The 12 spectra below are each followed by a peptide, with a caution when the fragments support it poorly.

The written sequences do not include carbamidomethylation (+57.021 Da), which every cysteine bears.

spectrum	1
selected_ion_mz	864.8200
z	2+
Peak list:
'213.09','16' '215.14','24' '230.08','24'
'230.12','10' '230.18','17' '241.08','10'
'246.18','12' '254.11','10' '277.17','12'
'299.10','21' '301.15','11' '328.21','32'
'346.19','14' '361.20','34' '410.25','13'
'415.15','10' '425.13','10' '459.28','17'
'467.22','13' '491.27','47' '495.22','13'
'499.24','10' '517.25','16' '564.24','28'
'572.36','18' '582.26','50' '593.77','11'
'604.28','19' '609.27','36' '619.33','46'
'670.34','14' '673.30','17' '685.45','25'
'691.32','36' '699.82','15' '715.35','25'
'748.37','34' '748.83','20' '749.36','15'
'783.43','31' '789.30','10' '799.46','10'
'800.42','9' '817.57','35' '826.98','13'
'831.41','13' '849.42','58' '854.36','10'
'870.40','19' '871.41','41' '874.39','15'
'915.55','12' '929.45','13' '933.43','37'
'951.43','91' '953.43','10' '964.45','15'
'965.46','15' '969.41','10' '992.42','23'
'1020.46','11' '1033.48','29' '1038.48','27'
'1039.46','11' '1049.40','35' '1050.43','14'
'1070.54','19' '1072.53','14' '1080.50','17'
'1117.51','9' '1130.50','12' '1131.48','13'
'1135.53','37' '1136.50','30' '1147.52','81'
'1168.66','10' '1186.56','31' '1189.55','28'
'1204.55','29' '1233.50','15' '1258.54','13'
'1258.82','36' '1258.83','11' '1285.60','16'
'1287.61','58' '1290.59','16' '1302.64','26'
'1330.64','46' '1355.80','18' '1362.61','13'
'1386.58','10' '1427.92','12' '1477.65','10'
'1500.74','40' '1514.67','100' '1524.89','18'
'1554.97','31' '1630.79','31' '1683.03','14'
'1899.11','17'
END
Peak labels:
* 361.20 = y2+
* 789.30 = y6+
* 1049.40 = y8+
* 1233.50 = y10+
* 230.08 = b3+
* 517.25 = y4-H3PO4+
* 604.28 = y5-H3PO4+
* 691.32 = y6-H3PO4+
* 951.43 = y8-H3PO4+
* 1038.48 = y9-H3PO4+
* 1135.53 = y10-H3PO4+
* 495.22 = b6-H3PO4+
* 582.26 = b7-H3PO4+
Best match: GGDVS(ph)PSPYSSSS(ph)WR - tentative; or GGDVS(ph)PSPYSSS(ph)SWR - speculative; or GGDVS(ph)PSPYSS(ph)SSWR - speculative
The site of the modification is ambiguous.

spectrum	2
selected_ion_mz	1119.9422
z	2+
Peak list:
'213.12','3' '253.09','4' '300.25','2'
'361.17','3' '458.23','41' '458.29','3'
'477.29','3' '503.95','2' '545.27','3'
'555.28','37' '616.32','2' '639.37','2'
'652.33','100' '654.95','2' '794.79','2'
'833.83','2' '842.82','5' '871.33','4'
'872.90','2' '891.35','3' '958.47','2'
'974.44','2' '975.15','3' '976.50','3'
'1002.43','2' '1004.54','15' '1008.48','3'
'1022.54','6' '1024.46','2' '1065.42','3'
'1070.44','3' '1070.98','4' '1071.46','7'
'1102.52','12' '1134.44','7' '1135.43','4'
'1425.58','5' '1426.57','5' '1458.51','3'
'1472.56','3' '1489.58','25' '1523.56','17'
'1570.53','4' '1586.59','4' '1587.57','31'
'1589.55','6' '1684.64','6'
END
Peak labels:
* 361.17 = y4+
* 458.23 = y5+
* 555.28 = y6+
* 652.33 = y7+
* 253.09 = b2+
* 871.33 = b8+
* 1065.42 = b10+
* 1458.51 = b13+
* 1587.57 = b14+
* 1684.64 = b15+
* 842.82 = b15++
* 891.35 = b16++
* 1134.44 = b11-H3PO4+
* 1489.58 = b14-H3PO4+
* 1523.56 = b14-CH4SO+
* 1570.53 = b14-NH3+
Best match: DHM(ox)NASAQGHS(ph)PEEPPPPSSA - good

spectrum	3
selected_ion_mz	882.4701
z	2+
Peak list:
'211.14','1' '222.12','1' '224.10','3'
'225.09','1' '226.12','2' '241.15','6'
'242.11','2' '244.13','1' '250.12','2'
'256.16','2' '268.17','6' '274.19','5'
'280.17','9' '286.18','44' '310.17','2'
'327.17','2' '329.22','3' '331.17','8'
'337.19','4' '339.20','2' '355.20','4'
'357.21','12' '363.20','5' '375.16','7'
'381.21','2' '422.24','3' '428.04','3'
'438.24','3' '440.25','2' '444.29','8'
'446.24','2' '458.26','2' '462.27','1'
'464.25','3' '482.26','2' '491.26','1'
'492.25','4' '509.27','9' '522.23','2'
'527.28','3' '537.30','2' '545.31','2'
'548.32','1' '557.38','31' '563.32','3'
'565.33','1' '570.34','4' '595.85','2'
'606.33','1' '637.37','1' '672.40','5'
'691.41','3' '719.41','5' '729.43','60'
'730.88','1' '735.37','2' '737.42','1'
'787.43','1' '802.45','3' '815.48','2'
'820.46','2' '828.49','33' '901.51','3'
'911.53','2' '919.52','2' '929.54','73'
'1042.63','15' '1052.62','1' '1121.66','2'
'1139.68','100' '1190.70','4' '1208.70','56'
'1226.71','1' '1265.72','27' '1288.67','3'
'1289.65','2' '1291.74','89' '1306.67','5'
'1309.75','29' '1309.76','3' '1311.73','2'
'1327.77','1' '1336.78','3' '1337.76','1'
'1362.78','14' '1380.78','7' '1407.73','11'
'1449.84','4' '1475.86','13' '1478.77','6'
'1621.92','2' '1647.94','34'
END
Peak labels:
* 274.19 = y2+
* 444.29 = y4+
* 557.38 = y5+
* 672.40 = y6+
* 729.43 = y7+
* 828.49 = y8+
* 929.54 = y9+
* 1042.63 = y10+
* 1139.68 = y11+
* 570.34 = y11++
* 1306.67 = y12+
* 1407.73 = y13+
* 1478.77 = y14+
* 286.18 = b3+
* 357.21 = b4+
* 458.26 = b5+
* 911.53 = y9-H2O+
* 1121.66 = y11-H2O+
* 1208.70 = y12-H3PO4+
* 1288.67 = y12-H2O+
* 1289.65 = y12-NH3+
* 1309.75 = y13-H3PO4+
* 1380.78 = y14-H3PO4+
* 730.88 = y14-H2O++
* 268.17 = b3-H2O+
* 339.20 = b4-H2O+
* 440.25 = b5-H2O+
* 527.28 = b6-H3PO4+
* 737.42 = b8-H3PO4+
* 329.22 = a4+
* 211.14 = internal PI
Best match: TALATS(ph)PITVGDLGIVR - firm

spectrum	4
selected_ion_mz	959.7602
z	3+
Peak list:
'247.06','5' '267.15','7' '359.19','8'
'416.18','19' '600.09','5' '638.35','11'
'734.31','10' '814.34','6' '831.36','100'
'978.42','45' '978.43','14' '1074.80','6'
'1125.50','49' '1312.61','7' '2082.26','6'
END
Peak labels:
* 734.31 = y7+
* 831.36 = y8+
* 416.18 = y8++
* 978.42 = y9+
* 1125.50 = y10+
* 359.19 = b4+
* 814.34 = y8-NH3+
* 638.35 = b7-H2O+
Best match: SLGTPTVICT(ph)PTEESVFFPGNGESDR - speculative; or SLGTPT(ph)VICTPTEESVFFPGNGESDR - speculative; or SLGTPTVICTPTEES(ph)VFFPGNGESDR - speculative; or SLGTPTVICTPT(ph)EESVFFPGNGESDR - speculative
The site of the modification is ambiguous.

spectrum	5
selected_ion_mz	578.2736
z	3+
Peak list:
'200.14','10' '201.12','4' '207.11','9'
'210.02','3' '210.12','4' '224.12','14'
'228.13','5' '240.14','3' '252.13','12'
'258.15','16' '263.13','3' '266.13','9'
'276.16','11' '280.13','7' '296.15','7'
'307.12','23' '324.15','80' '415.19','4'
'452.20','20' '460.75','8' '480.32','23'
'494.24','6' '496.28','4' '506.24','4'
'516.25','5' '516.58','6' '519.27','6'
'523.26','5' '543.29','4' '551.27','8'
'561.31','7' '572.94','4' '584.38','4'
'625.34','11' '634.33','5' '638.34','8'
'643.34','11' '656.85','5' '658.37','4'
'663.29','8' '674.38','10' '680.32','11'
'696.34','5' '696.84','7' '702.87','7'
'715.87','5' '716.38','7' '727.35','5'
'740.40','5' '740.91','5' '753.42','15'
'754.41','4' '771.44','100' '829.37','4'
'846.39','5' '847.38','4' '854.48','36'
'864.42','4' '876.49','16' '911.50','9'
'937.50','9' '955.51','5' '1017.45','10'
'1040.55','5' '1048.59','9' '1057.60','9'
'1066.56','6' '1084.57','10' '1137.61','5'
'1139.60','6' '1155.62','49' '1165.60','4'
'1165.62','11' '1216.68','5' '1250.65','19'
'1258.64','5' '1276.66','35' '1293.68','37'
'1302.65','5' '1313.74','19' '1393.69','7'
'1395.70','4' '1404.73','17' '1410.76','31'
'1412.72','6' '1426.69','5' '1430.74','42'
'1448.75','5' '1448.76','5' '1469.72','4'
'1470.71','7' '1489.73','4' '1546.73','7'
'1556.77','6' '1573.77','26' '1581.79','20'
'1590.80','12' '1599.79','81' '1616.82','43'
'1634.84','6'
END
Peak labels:
* 276.16 = y2+
* 674.38 = y5+
* 771.44 = y6+
* 1546.73 = y12+
* 516.25 = y12+++
* 324.15 = b2+
* 452.20 = b3+
* 551.27 = b4+
* 680.32 = b5+
* 258.15 = y2-H2O+
* 543.29 = y4-H2O+
* 753.42 = y6-H2O+
* 754.41 = y6-NH3+
* 854.48 = y7-H3PO4+
* 1084.57 = y9-H3PO4+
* 696.34 = y11-H2O++
* 1448.75 = y12-H3PO4+
* 663.29 = b5-NH3+
* 296.15 = a2+
* 494.24 = internal HQVE
* 516.58 = y12+++ isotope
* 696.84 = y11-H2O++ isotope
Best match: WHQVETT(ph)PLREEK - good

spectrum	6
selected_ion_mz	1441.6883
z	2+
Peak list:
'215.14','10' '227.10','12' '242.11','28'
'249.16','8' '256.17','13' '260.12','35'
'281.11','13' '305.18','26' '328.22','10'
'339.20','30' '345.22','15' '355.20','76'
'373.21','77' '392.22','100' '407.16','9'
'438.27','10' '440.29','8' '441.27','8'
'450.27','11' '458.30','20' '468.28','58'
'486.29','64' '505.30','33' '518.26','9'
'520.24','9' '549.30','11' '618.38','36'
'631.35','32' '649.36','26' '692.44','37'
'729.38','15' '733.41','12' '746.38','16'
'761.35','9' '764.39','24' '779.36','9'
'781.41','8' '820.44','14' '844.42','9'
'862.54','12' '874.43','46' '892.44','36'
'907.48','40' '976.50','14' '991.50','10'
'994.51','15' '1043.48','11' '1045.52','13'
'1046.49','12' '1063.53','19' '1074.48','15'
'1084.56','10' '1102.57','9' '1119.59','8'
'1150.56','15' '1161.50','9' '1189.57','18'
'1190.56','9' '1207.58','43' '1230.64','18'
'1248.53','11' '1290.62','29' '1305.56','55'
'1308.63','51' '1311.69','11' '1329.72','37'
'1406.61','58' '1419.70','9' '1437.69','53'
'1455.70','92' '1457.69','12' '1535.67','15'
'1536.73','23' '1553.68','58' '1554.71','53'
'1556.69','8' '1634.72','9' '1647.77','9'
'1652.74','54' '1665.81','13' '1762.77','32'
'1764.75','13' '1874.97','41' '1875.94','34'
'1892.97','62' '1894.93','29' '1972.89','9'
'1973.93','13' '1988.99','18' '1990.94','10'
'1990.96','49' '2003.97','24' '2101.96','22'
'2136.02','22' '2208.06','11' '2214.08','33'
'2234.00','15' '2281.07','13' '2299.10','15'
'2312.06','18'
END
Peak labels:
* 305.18 = y3+
* 392.22 = y4+
* 505.30 = y5+
* 618.38 = y6+
* 733.41 = y7+
* 820.44 = y8+
* 907.48 = y9+
* 1074.48 = y10+
* 1161.50 = y11+
* 1248.53 = y12+
* 1305.56 = y13+
* 1406.61 = y14+
* 1553.68 = y15+
* 1652.74 = y16+
* 1990.94 = y19+
* 2234.00 = y21+
* 260.12 = b3+
* 373.21 = b4+
* 486.29 = b5+
* 649.36 = b6+
* 764.39 = b7+
* 892.44 = b8+
* 1102.57 = b10+
* 1230.64 = b11+
* 1329.72 = b12+
* 976.50 = y10-H3PO4+
* 1063.53 = y11-H3PO4+
* 1150.56 = y12-H3PO4+
* 1207.58 = y13-H3PO4+
* 1308.63 = y14-H3PO4+
* 1455.70 = y15-H3PO4+
* 1535.67 = y15-H2O+
* 1634.72 = y16-H2O+
* 1762.77 = y17-H2O+
* 1892.97 = y19-H3PO4+
* 1973.93 = y19-NH3+
* 2101.96 = y20-NH3+
* 2299.10 = y22-H3PO4+
* 242.11 = b3-H2O+
* 355.20 = b4-H2O+
* 468.28 = b5-H2O+
* 631.35 = b6-H2O+
* 746.38 = b7-H2O+
* 874.43 = b8-H2O+
* 1084.56 = b10-H2O+
* 1311.69 = b12-H2O+
* 345.22 = a4+
* 458.30 = a5+
* 215.14 = internal TL
* 328.22 = internal TLL
* 339.20 = internal QPL
* 407.16 = internal YDQ
* 438.27 = internal PLQV
* 520.24 = internal LYDQ
Best match: SATLLYDQPLQVFTGSSS(ph)SSDLISGTK - tentative; or SATLLYDQPLQVFTGSS(ph)SSSDLISGTK - speculative
The site of the modification is ambiguous.

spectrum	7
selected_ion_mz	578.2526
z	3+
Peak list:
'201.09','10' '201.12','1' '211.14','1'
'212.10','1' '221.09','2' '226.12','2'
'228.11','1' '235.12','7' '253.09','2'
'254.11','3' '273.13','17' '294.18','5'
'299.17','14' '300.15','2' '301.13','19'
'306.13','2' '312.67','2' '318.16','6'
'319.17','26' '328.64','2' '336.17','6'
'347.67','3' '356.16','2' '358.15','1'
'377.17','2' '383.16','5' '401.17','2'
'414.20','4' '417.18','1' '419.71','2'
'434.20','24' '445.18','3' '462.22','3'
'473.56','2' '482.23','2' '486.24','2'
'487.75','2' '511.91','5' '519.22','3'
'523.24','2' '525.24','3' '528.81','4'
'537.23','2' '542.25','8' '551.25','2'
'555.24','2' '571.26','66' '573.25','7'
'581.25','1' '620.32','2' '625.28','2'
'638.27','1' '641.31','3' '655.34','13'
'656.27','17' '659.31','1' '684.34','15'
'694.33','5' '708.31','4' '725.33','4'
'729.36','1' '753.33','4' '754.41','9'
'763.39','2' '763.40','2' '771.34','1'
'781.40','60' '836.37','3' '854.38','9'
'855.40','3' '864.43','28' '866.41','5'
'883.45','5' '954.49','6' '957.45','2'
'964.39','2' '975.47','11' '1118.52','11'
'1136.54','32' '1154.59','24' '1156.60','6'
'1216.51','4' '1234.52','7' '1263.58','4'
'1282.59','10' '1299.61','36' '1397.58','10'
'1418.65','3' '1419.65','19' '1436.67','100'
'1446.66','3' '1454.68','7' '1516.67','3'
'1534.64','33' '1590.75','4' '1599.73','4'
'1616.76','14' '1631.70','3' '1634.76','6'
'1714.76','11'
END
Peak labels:
* 319.17 = y3+
* 434.20 = y4+
* 571.26 = y5+
* 684.34 = y6+
* 781.40 = y7+
* 1234.52 = y11+
* 1397.58 = y12+
* 1534.64 = y13+
* 1631.70 = y14+
* 336.17 = b3+
* 771.34 = b7+
* 763.39 = y7-H2O+
* 864.43 = y8-H3PO4+
* 1136.54 = y11-H3PO4+
* 1216.51 = y11-H2O+
* 1299.61 = y12-H3PO4+
* 1436.67 = y13-H3PO4+
* 318.16 = b3-H2O+
* 753.33 = b7-H2O+
* 377.17 = b7-H2O++
* 854.38 = b8-H3PO4+
* 211.14 = internal PL
* 221.09 = internal YG
* 235.12 = internal PH
* 253.09 = internal HD
* 273.13 = internal HY-CO
* 301.13 = internal HY
* 358.15 = internal HYG
* 445.18 = internal HYGS
Best match: TPHYGSQT(ph)PLHDGSR - firm

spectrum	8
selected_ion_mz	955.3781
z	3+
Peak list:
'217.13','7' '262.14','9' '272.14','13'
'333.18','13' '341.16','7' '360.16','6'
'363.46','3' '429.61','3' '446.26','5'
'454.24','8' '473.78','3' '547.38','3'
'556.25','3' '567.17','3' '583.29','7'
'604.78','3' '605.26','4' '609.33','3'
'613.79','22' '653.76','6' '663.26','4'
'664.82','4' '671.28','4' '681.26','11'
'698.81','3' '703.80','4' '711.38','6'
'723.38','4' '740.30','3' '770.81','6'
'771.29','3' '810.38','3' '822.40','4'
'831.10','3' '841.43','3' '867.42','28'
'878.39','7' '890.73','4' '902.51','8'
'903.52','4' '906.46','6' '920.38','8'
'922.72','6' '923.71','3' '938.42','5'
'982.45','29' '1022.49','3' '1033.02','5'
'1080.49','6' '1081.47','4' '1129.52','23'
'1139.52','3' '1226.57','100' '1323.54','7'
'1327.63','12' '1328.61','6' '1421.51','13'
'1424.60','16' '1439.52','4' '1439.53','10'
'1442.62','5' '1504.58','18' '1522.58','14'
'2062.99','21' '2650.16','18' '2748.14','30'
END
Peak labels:
* 262.14 = y2+
* 333.18 = y3+
* 446.26 = y4+
* 609.33 = y5+
* 723.38 = y6+
* 867.42 = y8+
* 982.45 = y9+
* 1129.52 = y10+
* 1226.57 = y11+
* 613.79 = y11++
* 1327.63 = y12+
* 272.14 = b2+
* 681.26 = b5+
* 556.25 = y10-H2O++
* 604.78 = y11-H2O++
* 341.16 = b3-H3PO4+
* 454.24 = b4-H3PO4+
* 583.29 = b5-H3PO4+
* 711.38 = b6-H3PO4+
* 1439.53 = b12-H3PO4+
* 922.72 = precursor-H3PO4+++
* 360.16 = internal PFD
Best match: RDS(ph)LEKESS(ph)DDDTPFDGSNYLADK - tentative; or RDS(ph)LEKES(ph)SDDDTPFDGSNYLADK - tentative
The site of the modification is ambiguous.

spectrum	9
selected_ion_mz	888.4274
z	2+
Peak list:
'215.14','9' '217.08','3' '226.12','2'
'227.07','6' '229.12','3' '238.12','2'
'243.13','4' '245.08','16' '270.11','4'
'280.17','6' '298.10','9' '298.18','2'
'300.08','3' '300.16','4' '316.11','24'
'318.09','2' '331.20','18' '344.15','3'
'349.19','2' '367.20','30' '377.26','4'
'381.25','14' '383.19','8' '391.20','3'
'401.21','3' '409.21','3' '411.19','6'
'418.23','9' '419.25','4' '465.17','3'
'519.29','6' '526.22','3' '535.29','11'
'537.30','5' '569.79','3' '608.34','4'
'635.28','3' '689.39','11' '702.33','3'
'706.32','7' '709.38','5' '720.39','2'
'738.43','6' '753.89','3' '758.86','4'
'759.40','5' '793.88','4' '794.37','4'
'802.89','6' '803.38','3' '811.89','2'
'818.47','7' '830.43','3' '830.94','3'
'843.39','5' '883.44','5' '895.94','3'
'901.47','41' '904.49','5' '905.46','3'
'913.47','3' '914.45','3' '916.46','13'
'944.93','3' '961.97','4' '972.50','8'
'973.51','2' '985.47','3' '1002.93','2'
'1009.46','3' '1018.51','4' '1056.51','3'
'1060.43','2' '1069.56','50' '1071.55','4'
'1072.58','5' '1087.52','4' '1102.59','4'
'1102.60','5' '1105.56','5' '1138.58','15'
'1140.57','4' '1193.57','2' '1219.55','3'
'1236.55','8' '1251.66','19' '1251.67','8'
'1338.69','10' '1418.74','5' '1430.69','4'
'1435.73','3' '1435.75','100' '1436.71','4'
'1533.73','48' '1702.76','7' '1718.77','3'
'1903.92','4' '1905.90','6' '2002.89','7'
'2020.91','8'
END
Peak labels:
* 331.20 = y3+
* 418.23 = y4+
* 689.39 = y7+
* 901.47 = y9+
* 972.50 = y10+
* 1069.56 = y11+
* 535.29 = y11++
* 1236.55 = y12+
* 1533.73 = y15+
* 243.13 = b2+
* 401.21 = y4-NH3+
* 1138.58 = y12-H3PO4+
* 569.79 = y12-H3PO4++
* 1251.66 = y13-H3PO4+
* 1338.69 = y14-H3PO4+
* 1435.75 = y15-H3PO4+
* 758.86 = y15-NH3++
* 409.21 = b4-H2O+
* 215.14 = a2+
* 217.08 = internal DT
* 280.17 = internal LPS-H2O
* 298.18 = internal LPS
Best match: ELPSLS(ph)PAPDTGLSPSK - firm

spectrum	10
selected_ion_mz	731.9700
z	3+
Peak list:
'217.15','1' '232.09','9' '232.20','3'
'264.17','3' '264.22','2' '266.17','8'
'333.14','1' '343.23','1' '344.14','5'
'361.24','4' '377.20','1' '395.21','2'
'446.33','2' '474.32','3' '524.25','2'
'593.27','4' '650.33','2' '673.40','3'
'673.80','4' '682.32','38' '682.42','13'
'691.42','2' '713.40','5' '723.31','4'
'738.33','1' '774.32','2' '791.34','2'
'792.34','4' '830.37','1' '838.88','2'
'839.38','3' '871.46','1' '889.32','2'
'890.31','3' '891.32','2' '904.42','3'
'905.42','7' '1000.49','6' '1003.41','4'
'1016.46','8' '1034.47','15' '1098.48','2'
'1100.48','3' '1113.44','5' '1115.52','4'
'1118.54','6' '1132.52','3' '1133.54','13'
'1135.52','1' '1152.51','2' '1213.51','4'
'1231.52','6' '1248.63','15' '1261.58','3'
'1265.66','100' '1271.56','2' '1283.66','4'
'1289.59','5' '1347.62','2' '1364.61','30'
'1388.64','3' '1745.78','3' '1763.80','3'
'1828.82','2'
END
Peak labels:
* 1003.41 = y18++
* 1152.51 = b10+
* 1289.59 = b11+
* 1388.64 = b12+
* 738.33 = b13++
* 838.88 = b15++
* 1763.80 = b16+
* 232.09 = y3-H3PO4+
* 333.14 = y4-H3PO4+
* 1271.56 = b11-H2O+
* 830.37 = b15-NH3++
* 1745.78 = b16-H2O+
* 1261.58 = a11+
Best match: TSFNHHINSNHVSSNSTGS(ph)S - tentative; or TSFNHHINSNHVSSNSTGSS(ph) - speculative; or TSFNHHINSNHVSSNST(ph)GSS - speculative; or TSFNHHINSNHVSSNS(ph)TGSS - speculative
The site of the modification is ambiguous.

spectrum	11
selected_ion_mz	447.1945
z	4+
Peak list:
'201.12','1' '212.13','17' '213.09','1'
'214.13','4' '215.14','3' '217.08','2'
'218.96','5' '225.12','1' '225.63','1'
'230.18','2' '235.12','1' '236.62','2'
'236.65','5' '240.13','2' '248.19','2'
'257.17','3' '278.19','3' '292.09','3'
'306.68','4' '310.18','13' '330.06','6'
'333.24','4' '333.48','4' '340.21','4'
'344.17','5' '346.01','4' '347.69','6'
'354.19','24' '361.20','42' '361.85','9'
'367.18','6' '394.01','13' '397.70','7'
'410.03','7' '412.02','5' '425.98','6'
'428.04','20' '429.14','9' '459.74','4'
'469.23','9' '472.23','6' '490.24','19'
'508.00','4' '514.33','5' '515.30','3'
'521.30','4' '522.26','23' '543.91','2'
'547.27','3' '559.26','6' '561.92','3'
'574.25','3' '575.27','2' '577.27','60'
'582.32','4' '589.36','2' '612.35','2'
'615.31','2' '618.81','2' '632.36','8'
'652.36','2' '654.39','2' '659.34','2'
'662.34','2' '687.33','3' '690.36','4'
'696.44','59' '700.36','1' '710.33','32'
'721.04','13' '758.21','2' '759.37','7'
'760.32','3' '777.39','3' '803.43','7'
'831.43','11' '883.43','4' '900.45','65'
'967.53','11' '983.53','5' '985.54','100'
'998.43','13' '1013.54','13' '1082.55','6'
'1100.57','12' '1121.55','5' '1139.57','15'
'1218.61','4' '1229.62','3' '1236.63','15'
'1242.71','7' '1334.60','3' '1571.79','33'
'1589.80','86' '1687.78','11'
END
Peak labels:
* 361.20 = y2+
* 490.24 = y3+
* 577.27 = y4+
* 690.36 = y5+
* 1334.60 = y10+
* 214.13 = b2+
* 344.17 = y2-NH3+
* 472.23 = y3-H2O+
* 236.62 = y3-H2O++
* 559.26 = y4-H2O+
* 759.37 = y6-H3PO4+
* 1139.57 = y9-H3PO4+
* 1236.63 = y10-H3PO4+
* 618.81 = y10-H3PO4++
* 354.19 = b4-H3PO4+
* 347.69 = b7-H3PO4++
* 831.43 = b8-H3PO4+
* 998.43 = b9-H3PO4+
* 257.17 = a3+
* 574.25 = internal RHS(ph)I
Best match: RGAS(ph)PSRHS(ph)ISEWR - tentative; or RGAS(ph)PS(ph)RHSISEWR - tentative
The site of the modification is ambiguous.

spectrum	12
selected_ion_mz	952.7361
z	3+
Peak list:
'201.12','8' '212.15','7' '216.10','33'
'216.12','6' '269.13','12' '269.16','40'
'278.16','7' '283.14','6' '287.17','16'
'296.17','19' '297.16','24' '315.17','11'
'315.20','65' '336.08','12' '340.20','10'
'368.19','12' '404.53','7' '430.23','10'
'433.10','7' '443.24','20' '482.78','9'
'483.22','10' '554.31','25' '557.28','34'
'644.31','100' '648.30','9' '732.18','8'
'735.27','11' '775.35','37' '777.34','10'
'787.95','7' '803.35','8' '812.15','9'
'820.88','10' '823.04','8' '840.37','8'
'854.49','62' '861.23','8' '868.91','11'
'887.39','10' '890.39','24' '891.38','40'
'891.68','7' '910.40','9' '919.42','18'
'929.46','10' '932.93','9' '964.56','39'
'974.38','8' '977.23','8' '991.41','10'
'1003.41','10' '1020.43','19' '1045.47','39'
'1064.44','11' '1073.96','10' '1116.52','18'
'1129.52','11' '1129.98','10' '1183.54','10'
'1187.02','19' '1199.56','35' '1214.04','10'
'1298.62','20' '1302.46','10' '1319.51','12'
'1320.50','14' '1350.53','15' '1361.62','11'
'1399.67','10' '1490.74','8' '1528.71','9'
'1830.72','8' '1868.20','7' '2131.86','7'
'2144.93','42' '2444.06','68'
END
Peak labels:
* 315.20 = y3+
* 430.23 = y4+
* 803.35 = y7+
* 1045.47 = y10+
* 1116.52 = y11+
* 1064.44 = y19++
* 216.10 = b3+
* 315.17 = b4+
* 201.12 = y2-NH3+
* 1199.56 = y12-H3PO4+
* 1298.62 = y13-H3PO4+
* 1399.67 = y14-H3PO4+
* 1528.71 = y15-H3PO4+
* 991.41 = y18-NH3++
* 2144.93 = y20-H3PO4+
* 1129.52 = y21-H3PO4++
* 1187.02 = y22-H3PO4++
* 297.16 = b4-H2O+
* 368.19 = b5-H2O+
* 483.22 = b6-H2O+
* 840.37 = b9-H2O+
* 2444.06 = b24-H3PO4+
* 287.17 = a4+
Best match: GGTVADLDEQDEETVT(ph)AGGKEDEDPAK - good

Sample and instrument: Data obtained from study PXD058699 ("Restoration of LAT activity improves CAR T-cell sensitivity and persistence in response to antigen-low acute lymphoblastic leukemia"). The origin of the sample is Homo sapiens. Protein digestion was performed with trypsin. Source instrument: Q Exactive HF-X. These are deconvoluted peaks, so an ion of higher charge, the precursor included, can appear at its 1+ m/z.